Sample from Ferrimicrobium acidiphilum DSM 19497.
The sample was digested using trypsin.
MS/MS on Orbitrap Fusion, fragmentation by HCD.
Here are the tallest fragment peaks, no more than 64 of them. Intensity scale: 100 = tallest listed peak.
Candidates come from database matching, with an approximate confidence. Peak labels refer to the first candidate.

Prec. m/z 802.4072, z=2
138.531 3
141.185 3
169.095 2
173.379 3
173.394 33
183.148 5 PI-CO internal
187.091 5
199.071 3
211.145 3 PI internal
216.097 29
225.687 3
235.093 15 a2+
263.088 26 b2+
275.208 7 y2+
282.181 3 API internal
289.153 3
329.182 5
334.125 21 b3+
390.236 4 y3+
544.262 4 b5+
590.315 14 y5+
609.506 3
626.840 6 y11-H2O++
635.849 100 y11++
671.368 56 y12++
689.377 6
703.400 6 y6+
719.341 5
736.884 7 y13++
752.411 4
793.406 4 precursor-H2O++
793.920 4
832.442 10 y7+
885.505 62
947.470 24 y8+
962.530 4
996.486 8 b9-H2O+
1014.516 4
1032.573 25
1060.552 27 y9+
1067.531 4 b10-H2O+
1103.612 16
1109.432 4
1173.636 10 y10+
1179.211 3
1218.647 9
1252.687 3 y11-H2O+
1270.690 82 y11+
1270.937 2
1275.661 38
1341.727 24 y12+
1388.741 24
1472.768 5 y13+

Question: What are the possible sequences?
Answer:
  MMAPILDEIAEDKK | almost certain

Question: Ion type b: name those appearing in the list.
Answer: b2, b3 and b5.